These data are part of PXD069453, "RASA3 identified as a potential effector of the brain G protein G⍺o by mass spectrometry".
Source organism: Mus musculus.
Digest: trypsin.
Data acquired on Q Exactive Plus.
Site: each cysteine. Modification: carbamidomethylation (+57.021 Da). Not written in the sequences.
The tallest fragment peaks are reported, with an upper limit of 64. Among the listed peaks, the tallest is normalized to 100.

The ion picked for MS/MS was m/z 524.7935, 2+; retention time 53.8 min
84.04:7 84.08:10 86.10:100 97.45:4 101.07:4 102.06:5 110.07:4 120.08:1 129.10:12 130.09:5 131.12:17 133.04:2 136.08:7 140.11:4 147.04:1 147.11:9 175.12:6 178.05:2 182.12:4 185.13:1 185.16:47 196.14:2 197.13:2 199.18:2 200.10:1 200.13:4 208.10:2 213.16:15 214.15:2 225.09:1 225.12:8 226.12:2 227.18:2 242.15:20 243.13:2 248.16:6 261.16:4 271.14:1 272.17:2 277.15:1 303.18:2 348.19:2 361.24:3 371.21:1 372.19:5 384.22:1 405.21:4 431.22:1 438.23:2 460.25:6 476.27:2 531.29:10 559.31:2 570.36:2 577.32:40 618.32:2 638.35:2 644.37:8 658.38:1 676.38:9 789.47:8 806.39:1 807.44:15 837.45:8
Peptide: LQYLAAQNK (near certain, 99%)
Modified residues: none
Formula: C47H77N13O14
Precursor error: +1.1 ppm
Explained intensity: 52%
Cleavages seen: 6 of 8
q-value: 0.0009
Species: Mus musculus
Residues the ladder does not order: L1-Q2, A6-Q7
What each peak is: 84.04 is immonium Q-NH3 | 84.08 is immonium K-NH3 | 86.10 is immonium L/I | 101.07 is immonium Q | 129.10 is y1-H2O+ | 130.09 is y1-NH3+ | 136.08 is immonium Y | 147.11 is y1+ | 185.13 is int LA | 200.10 is int AQ | 214.15 is a2+ | 225.12 is b2-NH3+ | 242.15 is b2+ | 261.16 is y2+ | 271.14 is int AAQ | 277.15 is int YL | 348.19 is int YLA | 371.21 is y3-H2O+ | 372.19 is y3-NH3+ | 405.21 is b3+ | 460.25 is y4+ | 531.29 is y5+ | 644.37 is y6+ | 807.44 is y7+